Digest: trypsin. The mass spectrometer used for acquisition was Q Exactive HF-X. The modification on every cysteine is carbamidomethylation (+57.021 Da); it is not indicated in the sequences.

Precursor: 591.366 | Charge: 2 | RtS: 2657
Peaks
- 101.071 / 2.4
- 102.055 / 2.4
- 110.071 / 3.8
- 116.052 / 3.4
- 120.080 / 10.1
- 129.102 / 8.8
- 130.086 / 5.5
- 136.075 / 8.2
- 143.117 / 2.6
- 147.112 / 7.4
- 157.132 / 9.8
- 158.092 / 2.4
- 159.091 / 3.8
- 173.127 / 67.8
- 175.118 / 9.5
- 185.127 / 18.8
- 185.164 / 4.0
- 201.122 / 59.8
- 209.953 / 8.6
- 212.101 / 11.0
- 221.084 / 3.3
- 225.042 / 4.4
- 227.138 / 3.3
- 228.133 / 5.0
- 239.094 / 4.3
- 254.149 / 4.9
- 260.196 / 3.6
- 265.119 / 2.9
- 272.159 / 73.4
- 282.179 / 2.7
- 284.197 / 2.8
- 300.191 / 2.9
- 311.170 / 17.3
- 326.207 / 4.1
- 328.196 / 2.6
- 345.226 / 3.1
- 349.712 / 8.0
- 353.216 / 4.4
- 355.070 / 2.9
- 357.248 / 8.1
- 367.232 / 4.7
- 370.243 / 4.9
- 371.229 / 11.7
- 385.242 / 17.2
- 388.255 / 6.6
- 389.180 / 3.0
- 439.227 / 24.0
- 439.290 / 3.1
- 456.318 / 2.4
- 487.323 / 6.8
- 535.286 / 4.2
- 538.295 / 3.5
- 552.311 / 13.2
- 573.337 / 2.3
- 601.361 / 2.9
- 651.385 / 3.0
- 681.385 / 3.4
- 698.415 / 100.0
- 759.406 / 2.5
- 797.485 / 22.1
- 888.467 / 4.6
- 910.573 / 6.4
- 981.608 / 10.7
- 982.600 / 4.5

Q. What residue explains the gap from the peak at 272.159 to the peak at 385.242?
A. The gap equals 113.083 and corresponds to leucine or isoleucine (L/I), which has a residue mass of 113.084.

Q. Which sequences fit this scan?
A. SLALVPNVQIK
ID confidence: 0.99

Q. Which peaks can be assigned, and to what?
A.
* 147.112 = y1
* 260.196 = y2
* 388.255 = y3
* 487.323 = y4
* 601.361 = y5
* 698.415 = y6
* 349.712 = y6^2
* 797.485 = y7
* 910.573 = y8
* 981.608 = y9
* 201.122 = b2
* 272.159 = b3
* 385.242 = b4
* 129.102 = y1-18
* 130.086 = y1-17
* 370.243 = y3-18
* 371.229 = y3-17
* 681.385 = y6-17
* 254.149 = b3-18
* 367.232 = b4-18
* 173.127 = a2
* 357.248 = a4
* 157.132 = LA-28 internal
* 185.127 = LA internal
* 212.101 = PN internal
* 228.133 = VQ internal
* 284.197 = ALV internal
* 311.170 = VPN internal
* 439.227 = PNVQ internal
* 552.311 = PNVQI internal
* 101.071 = Q immonium

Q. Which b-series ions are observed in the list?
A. b2, b3 and b4.

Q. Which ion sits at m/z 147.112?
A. m/z 147.112 is y1: the last residue (K), charge 1+.

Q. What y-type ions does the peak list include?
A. y1, y2, y3, y4, y5, y6, y7, y8 and y9.